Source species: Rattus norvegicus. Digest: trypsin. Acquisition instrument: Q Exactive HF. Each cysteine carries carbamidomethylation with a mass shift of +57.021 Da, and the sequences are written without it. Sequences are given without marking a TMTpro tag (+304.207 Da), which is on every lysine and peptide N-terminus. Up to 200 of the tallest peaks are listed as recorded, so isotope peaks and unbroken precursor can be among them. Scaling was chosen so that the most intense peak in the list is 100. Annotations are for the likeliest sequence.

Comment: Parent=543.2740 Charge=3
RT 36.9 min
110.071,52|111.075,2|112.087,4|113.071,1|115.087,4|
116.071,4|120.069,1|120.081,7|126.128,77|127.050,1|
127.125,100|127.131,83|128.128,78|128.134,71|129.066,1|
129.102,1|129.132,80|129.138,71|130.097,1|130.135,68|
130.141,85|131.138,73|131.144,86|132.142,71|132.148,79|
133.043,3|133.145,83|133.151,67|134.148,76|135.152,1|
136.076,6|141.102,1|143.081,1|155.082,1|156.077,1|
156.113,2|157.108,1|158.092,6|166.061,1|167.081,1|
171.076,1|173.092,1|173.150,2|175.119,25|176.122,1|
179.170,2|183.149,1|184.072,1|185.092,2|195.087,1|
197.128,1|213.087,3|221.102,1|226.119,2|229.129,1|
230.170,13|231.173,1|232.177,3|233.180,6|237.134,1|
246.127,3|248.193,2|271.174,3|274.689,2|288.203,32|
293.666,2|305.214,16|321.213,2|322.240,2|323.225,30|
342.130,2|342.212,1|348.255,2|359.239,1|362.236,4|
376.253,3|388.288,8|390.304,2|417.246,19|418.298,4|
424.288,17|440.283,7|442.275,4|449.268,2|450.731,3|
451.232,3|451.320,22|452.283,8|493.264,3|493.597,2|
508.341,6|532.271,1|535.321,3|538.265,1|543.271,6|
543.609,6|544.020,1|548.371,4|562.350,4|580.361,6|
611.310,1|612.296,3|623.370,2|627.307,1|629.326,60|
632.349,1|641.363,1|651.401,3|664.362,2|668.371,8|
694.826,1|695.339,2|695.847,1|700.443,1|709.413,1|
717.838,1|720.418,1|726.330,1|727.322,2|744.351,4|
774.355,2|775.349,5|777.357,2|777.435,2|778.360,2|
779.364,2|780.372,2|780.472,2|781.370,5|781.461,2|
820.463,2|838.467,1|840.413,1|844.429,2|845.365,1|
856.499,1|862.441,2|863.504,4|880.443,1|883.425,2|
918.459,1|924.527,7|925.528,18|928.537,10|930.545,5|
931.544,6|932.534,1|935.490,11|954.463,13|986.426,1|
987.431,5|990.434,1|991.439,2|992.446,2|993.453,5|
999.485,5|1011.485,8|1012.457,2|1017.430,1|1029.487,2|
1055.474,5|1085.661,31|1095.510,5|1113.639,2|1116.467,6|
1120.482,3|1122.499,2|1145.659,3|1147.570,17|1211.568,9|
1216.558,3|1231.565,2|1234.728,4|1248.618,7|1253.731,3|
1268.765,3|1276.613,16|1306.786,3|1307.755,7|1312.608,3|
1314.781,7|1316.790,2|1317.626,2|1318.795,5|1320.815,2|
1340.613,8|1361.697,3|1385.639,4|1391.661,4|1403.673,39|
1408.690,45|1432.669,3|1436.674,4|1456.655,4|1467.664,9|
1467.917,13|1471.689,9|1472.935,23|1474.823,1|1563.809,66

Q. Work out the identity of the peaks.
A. 112.09 immonium R-NH3, 120.08 immonium F, 126.13 reporter ion, 127.13 reporter ion, 127.13 reporter ion, 128.13 reporter ion, 128.13 reporter ion, 129.13 reporter ion, 129.14 reporter ion, 130.14 reporter ion, 130.14 reporter ion, 131.14 reporter ion, 131.14 reporter ion, 132.14 reporter ion, 132.15 reporter ion, 133.15 reporter ion, 133.15 reporter ion, 134.15 reporter ion, 135.15 reporter ion, 157.11 y(1)-H2O, 158.09 y(1)-NH3, 175.12 y(1), 176.12 y(1) 13C, 271.17 y(2)-NH3, 288.20 y(2), 305.21 intact tag, 342.13 internal-PDE, 417.25 y(3), 424.29 a(1), 450.73 y(7)++, 451.23 y(7)++ 13C, 452.28 b(1), 532.27 y(4), 535.32 b(2)-CH4SO, 543.27 p+++, 543.61 p+++ 13C, 611.31 y(5)-H2O, 612.30 y(5)-NH3, 629.33 y(5), 664.36 b(3)-CH4SO, 727.32 y(6)-NH3, 744.35 y(6), 820.46 b(4)-CH4SO, 883.43 y(7)-NH3, 935.49 b(5)-CH4SO, 999.49 b(5), 1011.49 y(8)-H2O, 1029.49 y(8), 1147.57 b(7)-CH4SO, 1211.57 b(7), 1276.61 b(8)-CH4SO, 1312.61 a(8), 1340.61 b(8), 1436.67 b(9)-NH3

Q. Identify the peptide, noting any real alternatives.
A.
1. FM(+15.99)ERDPDELR (0.99)

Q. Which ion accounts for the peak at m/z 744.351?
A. The signal at m/z 744.351 is annotated y(6): the last 6 residues (DPDELR), charge 1+.

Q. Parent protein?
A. Ubiquitin carboxyl-terminal hydrolase isozyme L3 (Uchl3, Q91Y78), residues 212 to 221.

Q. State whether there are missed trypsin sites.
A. 1; cleavage was missed after R4.

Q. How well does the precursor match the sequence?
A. Calculation gives m/z 543.2738, hence an error of +0.3 ppm.